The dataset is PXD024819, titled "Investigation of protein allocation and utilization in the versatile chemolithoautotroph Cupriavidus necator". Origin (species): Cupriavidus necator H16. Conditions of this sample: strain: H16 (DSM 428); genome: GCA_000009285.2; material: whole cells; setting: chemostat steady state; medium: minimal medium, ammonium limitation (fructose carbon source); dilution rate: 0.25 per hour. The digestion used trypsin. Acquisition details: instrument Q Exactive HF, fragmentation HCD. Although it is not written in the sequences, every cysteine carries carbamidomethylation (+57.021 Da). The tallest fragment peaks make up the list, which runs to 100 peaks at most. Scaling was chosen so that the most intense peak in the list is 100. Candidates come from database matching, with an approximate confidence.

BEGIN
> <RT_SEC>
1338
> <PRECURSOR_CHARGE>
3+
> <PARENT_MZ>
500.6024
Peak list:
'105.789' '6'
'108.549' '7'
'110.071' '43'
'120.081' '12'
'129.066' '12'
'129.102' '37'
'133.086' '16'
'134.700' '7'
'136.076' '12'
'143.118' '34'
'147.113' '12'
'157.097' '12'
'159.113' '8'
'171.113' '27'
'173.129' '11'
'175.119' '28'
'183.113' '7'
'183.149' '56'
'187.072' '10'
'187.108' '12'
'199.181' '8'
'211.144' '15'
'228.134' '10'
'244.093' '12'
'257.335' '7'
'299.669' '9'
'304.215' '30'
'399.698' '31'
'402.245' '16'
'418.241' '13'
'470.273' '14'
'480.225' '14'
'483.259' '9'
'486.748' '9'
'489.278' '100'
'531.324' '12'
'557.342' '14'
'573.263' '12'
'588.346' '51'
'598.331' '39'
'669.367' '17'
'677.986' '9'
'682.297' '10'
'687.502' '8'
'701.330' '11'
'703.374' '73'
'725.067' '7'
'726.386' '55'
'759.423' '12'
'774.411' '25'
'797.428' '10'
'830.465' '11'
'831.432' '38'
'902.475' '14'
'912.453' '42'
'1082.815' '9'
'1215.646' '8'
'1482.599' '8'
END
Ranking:
- ARLEQAGADVSQVR | confident, 99%
Modified residues: none
Formula: C61H106N22O22
Calculated mass: 1498.7852 Da
Precursor mass error: +0.1 ppm
Bonds covered: 9 of 13
From protein: CMD domain protein (H16_A1585, Q0KBA4)
Protein's organism: Cupriavidus necator
Precursor neutral mass: 1498.785 Da
Stretches of unproven order: A1-E4, Q12-V13
Peak assignments: 129.066 -> int AG; 159.113 -> int VS-CO; 175.119 -> y1; 187.072 -> int AD; 187.108 -> int VS; 228.134 -> int QV; 244.093 -> int GAD; 299.669 -> b5++; 402.245 -> y3; 470.273 -> b4; 489.278 -> y4; 588.346 -> y5; 598.331 -> b5; 669.367 -> b6; 703.374 -> y6; 726.386 -> b7; 774.411 -> y7; 797.428 -> b8; 831.432 -> y8; 902.475 -> y9; 912.453 -> b9